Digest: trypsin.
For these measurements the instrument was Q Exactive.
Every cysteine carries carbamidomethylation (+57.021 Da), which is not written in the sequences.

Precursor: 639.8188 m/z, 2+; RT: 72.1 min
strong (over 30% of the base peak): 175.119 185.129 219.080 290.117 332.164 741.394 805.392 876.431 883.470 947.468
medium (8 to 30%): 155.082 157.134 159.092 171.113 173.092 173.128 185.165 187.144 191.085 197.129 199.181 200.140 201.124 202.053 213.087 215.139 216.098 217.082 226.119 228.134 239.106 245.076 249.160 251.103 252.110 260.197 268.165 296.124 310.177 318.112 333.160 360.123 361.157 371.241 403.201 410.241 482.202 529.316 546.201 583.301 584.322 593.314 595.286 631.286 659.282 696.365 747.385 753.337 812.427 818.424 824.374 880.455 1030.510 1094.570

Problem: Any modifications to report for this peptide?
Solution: Yes, it is modified: oxidation on M3 and oxidation on M8.

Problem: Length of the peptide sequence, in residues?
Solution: The peptide is 11 residues long.

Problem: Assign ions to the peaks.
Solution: {"157.13": "a2", "159.09": "immonium W", "185.13": "b2", "260.20": "y2", "268.17": "b3-CH4SO", "290.12": "int. AM[Oxidation]A", "332.16": "b3", "360.12": "int. PDM[Oxidation]", "361.16": "int. AM[Oxidation]AA", "403.20": "b4", "410.24": "b5-CH4SO", "529.32": "y4-CH4SO", "546.20": "int. PDM[Oxidation]W", "593.31": "y4", "659.28": "int. PDM[Oxidation]WI", "741.39": "y6-CH4SO", "805.39": "y6", "812.43": "y7-CH4SO", "876.43": "y7", "883.47": "y8-CH4SO", "947.47": "y8", "1030.51": "y9-CH4SO"}

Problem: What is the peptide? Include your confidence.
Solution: LAM[Oxidation]AAPDM[Oxidation]WIK (98%)

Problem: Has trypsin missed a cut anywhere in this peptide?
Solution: Missed sites: 0.

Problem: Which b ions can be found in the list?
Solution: b2, b3 and b4.

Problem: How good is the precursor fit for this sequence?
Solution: The m/z should be 639.8147 in theory, so the error is +6.4 ppm.